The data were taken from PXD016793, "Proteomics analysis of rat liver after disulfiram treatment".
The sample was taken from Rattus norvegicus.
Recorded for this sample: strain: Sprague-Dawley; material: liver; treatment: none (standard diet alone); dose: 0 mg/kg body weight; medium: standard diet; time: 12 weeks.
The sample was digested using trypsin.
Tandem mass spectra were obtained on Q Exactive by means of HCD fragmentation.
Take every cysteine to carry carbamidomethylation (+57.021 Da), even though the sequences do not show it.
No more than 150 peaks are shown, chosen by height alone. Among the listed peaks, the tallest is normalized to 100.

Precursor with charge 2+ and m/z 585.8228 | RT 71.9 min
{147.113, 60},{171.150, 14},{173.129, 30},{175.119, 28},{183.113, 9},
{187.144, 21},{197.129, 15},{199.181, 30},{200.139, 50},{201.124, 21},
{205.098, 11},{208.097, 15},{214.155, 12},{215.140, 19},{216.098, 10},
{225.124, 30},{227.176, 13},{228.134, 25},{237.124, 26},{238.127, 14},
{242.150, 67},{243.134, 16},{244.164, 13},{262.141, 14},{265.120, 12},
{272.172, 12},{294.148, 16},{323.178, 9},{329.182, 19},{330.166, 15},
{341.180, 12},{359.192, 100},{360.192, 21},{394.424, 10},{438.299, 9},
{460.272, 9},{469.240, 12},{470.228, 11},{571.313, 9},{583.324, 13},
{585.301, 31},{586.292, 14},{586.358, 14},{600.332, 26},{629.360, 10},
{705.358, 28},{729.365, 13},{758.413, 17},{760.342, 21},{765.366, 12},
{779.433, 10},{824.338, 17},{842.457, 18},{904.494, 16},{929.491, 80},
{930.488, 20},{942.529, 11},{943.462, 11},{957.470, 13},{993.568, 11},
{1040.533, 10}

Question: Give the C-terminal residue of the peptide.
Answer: Lysine, K.

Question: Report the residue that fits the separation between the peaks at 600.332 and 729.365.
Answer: The peaks are 129.033 apart, matching glutamine (Q) with deamidation with residue mass 129.043.

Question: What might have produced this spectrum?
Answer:
1) LQSLQ[+0.9840]LQPDK (99%)

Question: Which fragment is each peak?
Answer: 147.113 y(1); 262.141 y(2); 359.192 y(3); 600.332 y(5); 729.365 y(6); 842.457 y(7); 929.491 y(8); 242.150 b(2); 329.182 b(3); 571.313 b(5); 341.180 y(3)-H2O; 469.240 y(4)-H2O; 470.228 y(4)-NH3; 1040.533 y(9)-NH3; 225.124 b(2)-NH3; 214.155 a(2); 173.129 internal-SL-CO; 183.113 internal-SL-H2O; 201.124 internal-SL; 215.140 internal-LQ[+0.9840]-CO; 216.098 internal-QS; 243.134 internal-LQ[+0.9840]; 330.166 internal-SLQ[+0.9840]; 360.192 y(3) M+1; 930.488 y(8) M+1

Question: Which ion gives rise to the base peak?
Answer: m/z 359.192 is identified as y(3), representing the last 3 residues (PDK), charge 1+.